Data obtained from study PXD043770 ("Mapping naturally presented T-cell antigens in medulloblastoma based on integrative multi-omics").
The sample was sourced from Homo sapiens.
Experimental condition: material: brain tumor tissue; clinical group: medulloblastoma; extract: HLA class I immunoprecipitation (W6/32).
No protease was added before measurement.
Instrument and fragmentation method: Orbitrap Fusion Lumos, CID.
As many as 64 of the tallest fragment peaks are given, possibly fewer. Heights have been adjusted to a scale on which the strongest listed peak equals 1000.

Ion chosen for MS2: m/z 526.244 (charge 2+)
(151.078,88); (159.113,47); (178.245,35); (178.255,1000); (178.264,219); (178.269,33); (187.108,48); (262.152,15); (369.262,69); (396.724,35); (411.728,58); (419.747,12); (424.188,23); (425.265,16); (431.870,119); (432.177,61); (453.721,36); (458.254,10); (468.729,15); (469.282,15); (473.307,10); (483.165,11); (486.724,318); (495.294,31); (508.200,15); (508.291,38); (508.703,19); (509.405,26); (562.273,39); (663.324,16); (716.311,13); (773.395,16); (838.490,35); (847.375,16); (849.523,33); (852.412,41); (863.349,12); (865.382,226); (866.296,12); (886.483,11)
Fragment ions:
- 262.152: y2 +SR
- 562.273: y4 +WN
- 663.324: y5 +T
- 865.382: y7 +SD
- 187.108: b2 +SV
- 847.375: y7-18
- 424.188: y7-18^2
- 159.113: a2
What it could be:
1. SVSDTWNSR, probability 90%
PTMs: none
Elemental formula: C43H66N14O17
Theoretical neutral mass: 1050.4730 Da
Backbone bonds with an ion: 4 of 8
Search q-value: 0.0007
From protein: Microtubule-actin cross-linking factor 1, isoforms 1/2/3/4/5 (MACF1, Q9UPN3)
Position in protein: 3462-3470